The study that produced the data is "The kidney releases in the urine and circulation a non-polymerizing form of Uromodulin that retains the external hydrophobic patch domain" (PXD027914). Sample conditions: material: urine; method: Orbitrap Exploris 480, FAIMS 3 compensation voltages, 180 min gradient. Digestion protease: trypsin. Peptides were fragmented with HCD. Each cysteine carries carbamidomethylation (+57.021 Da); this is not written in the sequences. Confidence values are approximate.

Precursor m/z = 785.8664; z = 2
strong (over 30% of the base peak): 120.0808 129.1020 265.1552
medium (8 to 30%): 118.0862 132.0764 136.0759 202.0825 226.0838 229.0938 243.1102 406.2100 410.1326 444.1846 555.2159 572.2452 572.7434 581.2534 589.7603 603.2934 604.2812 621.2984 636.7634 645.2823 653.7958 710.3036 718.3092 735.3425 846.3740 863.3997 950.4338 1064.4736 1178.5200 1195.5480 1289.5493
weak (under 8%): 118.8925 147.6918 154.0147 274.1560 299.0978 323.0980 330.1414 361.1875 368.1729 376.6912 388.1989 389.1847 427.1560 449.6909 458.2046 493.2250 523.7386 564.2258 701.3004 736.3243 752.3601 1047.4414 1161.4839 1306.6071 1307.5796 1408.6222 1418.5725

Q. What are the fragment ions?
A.
- y1+, 118.0862
- y2+, 265.1552
- b3+, 406.2100
- b5+, 621.2984
- b6+, 735.3425
- b6++, 368.1729
- b7+, 863.3997
- b8+, 950.4338
- b9+, 1064.4736
- b10+, 1178.5200
- b10++, 589.7603
- b11++, 653.7958
- b2-H2O+, 274.1560
- b3-H2O+, 388.1989
- b3-NH3+, 389.1847
- b5-H2O+, 603.2934
- b6-NH3+, 718.3092
- b7-NH3+, 846.3740
- b9-NH3+, 1047.4414
- b9-H2O++, 523.7386
- b10-NH3+, 1161.4839
- b10-NH3++, 581.2534
- b11-NH3+, 1289.5493
- b11-NH3++, 645.2823
- int. NS, 202.0825
- int. NN, 229.0938
- int. QN, 243.1102
- int. NSQ, 330.1414
- int. NSQN, 444.1846
- F immonium, 120.0808
- Y immonium, 136.0759

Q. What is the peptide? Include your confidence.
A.
- KYNSQNQSNNQFV - confident